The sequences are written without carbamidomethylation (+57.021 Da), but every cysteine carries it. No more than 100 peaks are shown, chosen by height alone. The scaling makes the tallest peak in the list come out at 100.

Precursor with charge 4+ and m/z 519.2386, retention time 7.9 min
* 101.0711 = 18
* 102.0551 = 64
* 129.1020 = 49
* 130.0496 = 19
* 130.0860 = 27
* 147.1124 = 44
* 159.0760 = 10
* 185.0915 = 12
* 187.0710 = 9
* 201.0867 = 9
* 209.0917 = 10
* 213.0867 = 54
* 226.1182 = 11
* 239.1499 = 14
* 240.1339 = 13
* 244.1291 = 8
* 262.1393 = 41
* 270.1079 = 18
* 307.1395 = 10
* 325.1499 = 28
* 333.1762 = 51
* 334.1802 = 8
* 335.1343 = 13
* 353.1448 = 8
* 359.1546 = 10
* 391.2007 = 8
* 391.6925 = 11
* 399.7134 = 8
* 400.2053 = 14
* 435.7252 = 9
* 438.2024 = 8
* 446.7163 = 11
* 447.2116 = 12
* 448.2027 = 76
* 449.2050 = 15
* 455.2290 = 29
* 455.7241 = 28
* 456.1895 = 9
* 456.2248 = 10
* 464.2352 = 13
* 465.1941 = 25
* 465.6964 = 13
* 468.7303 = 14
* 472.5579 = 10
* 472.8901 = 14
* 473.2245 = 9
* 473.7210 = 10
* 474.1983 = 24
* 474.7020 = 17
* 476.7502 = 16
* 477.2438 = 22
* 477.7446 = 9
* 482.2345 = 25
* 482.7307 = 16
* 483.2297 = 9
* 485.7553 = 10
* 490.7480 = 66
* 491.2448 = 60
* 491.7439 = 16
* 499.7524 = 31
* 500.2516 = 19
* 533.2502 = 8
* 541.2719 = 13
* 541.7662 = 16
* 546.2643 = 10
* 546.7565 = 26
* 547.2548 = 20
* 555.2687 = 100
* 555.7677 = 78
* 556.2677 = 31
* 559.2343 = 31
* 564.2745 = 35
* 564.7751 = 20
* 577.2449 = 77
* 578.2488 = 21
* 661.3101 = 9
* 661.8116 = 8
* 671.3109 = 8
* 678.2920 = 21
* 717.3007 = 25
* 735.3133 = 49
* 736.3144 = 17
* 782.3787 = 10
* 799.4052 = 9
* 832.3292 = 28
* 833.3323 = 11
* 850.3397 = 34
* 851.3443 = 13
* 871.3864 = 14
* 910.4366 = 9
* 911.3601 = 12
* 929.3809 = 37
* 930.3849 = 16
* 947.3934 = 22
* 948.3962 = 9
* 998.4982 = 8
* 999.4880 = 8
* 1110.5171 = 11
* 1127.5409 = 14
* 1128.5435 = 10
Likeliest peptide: QKQREEQAEPDGTEDADK
Confidence in the match: 99%
Elemental formula: C82H132N26O37
Calculated mass: 2072.9247 Da
Precursor mass error: +0.3 ppm
Order not shown by the fragments: Q1-E6
Interpreted peaks:
555.2687 → b9-H2O²⁺
555.7677 → b9-H2O²⁺ 13C
577.2449 → y5
448.2027 → y4
490.7480 → b8-H2O²⁺
102.0551 → Imm-E
491.2448 → b8-H2O²⁺ 13C
213.0867 → PD internal
333.1762 → y3
735.3133 → y7
129.1020 → y1-H2O
147.1124 → y1
262.1393 → y2
929.3809 → y9-H2O
564.2745 → b9²⁺
850.3397 → y8
559.2343 → y5-H2O
499.7524 → b8²⁺
556.2677 → b9-H2O²⁺ 13C2
455.2290 → b7-H2O²⁺
455.7241 → b7-NH3²⁺
832.3292 → y8-H2O
130.0860 → y1-NH3
465.1941 → y9-H2O²⁺
717.3007 → y7-H2O
474.1983 → y9²⁺
947.3934 → y9
578.2488 → y5 13C
678.2920 → y6
564.7751 → b9²⁺ 13C
500.2516 → b8²⁺ 13C
101.0711 → a1
270.1079 → PDG internal
474.7020 → y9²⁺ 13C
736.3144 → y7 13C
491.7439 → b8-H2O²⁺ 13C2
930.3849 → y9-H2O 13C
449.2050 → y4 13C
1127.5409 → b9
871.3864 → b15²⁺
239.1499 → b2-H2O
400.2053 → b6²⁺
851.3443 → y8 13C
464.2352 → b7²⁺
465.6964 → y9-H2O²⁺ 13C
240.1339 → b2-NH3
185.0915 → PD-CO internal
447.2116 → b11³⁺
833.3323 → y8-H2O 13C
1110.5171 → b9-NH3
391.6925 → b6-NH3²⁺
456.2248 → b7-NH3²⁺ 13C
1128.5435 → b9 13C
782.3787 → b6-NH3
159.0760 → GT internal
359.1546 → y7-H2O²⁺
799.4052 → b6
948.3962 → y9 13C
187.0710 → DA internal
661.3101 → b11-H2O²⁺
910.4366 → b7-NH3
201.0867 → AE internal
334.1802 → y3 13C
244.1291 → y2-H2O
391.2007 → b6-H2O²⁺
661.8116 → b11-H2O²⁺ 13C
998.4982 → b8

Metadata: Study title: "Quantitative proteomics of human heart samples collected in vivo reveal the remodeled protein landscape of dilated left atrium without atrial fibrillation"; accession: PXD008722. The sample was sourced from Homo sapiens. Tissue homogenized, TCA precipitated, reduced/alkylated, Lys-C/trypsin in-solution digest, C18 SepPak desalting, high-pH reversed-phase prefractionation into 12 fractions; nano-LC C18 1 h gradient, Q Exactive HF, positive ESI, data-dependent Top12 HCD. Sample details: material: right atrium biopsy; clinical group: mitral valve regurgitation; fraction: 2. Proteins were cut into peptides with trypsin. The fragmentation method was HCD.